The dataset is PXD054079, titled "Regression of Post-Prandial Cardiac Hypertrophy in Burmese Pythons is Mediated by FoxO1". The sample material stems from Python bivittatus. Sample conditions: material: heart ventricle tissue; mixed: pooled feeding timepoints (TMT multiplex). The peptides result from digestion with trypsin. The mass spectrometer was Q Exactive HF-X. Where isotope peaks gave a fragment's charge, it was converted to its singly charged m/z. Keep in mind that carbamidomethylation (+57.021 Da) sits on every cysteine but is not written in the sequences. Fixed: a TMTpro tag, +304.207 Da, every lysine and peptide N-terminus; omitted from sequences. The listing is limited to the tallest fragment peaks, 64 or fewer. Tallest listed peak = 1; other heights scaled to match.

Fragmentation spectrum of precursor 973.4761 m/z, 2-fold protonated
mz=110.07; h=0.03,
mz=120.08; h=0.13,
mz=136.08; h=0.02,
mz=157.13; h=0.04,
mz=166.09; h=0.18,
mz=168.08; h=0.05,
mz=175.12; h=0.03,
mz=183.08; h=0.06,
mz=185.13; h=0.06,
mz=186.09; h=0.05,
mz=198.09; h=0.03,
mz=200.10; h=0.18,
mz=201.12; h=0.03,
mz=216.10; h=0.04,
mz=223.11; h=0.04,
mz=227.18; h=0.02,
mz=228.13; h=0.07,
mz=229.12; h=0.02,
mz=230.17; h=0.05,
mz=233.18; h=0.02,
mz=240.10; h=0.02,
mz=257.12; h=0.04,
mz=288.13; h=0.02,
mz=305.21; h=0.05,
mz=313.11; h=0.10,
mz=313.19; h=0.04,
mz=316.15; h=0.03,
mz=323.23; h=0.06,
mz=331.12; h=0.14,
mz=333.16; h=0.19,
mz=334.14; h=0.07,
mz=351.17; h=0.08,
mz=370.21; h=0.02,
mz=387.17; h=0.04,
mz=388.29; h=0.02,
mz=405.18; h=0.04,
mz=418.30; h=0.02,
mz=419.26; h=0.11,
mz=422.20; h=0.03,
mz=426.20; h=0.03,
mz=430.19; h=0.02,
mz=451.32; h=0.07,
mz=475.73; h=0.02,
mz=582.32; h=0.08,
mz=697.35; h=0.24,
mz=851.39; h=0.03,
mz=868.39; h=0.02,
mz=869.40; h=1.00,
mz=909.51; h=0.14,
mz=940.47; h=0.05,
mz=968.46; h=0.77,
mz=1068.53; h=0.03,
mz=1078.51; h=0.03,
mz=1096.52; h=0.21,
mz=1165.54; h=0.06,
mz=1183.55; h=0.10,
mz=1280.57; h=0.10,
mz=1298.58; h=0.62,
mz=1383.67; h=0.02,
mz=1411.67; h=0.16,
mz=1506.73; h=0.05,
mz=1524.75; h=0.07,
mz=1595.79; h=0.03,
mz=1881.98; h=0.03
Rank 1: NYDGDVQSDILAQGF (confidence 0.99)
Modifications: only the fixed ones
Intensity explained: 88%
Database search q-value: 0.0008
Source protein: Isocitrate dehydrogenase [NADP] (IDH2, A0A9F2R1W4)
Organism: Python bivittatus
Measured neutral mass: 1944.938 Da
Termini: one end was not made by the enzyme
Explained peaks:
b5 869.40
b6 968.46
b9 1298.58
b3 697.35
b7 1096.52
y3-H2O 333.16
int AQ 200.10
y1 166.09
b10 1411.67
int QSD 331.12
imm(F) 120.08
b1 419.26
int QSD-H2O 313.11
b9-H2O 1280.57
b8 1183.55
b2 582.32
y3 351.17
b11 1524.75
int VQ 228.13
y3-NH3 334.14
b8-H2O 1165.54
int LA 185.13
b11-H2O 1506.73
intact tag 305.21
int QG 186.09
a6 940.47
y4-NH3 405.18
int AQG 257.12
y2 223.11
int LA-CO 157.13
int QS 216.10
int LAQ 313.19
int QS-H2O 198.09
int SDI 316.15
b5-H2O 851.39
int DI-CO 201.12
a7 1068.53
y4 422.20
b12 1595.79
b7-H2O 1078.51
int DVQS 430.19
imm(Y) 136.08
int IL 227.18
a10 1383.67
int LAQG 370.21
int DI 229.12